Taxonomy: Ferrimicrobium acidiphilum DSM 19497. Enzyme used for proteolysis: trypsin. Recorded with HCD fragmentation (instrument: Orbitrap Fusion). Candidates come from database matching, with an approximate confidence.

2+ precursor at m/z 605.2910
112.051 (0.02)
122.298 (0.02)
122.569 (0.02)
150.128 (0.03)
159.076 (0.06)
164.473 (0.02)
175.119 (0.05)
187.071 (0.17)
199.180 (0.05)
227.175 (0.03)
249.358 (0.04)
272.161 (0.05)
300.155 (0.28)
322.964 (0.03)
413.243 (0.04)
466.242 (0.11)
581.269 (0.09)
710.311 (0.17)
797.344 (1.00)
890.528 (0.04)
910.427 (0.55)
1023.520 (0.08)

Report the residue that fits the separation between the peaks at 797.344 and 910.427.
The gap is 113.083, which matches leucine or isoleucine (L/I), residue mass 113.084.

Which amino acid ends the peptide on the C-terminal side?
Arginine [R].

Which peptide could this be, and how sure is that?
DALLSEDYQR
Probability correct: 0.99

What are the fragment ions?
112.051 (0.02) [?]
122.298 (0.02) [?]
122.569 (0.02) [?]
150.128 (0.03) [?]
159.076 (0.06) [a2]
164.473 (0.02) [?]
175.119 (0.05) [y1]
187.071 (0.17) [b2]
199.180 (0.05) [int. LL-CO]
227.175 (0.03) [int. LL]
249.358 (0.04) [?]
272.161 (0.05) [a3]
300.155 (0.28) [b3]
322.964 (0.03) [?]
413.243 (0.04) [b4]
466.242 (0.11) [y3]
581.269 (0.09) [y4]
710.311 (0.17) [y5]
797.344 (1.00) [y6]
890.528 (0.04) [?]
910.427 (0.55) [y7]
1023.520 (0.08) [y8]

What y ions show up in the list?
y1, y3, y4, y5, y6, y7 and y8.

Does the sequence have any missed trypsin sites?
No missed cleavages.

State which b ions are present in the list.
b2, b3 and b4.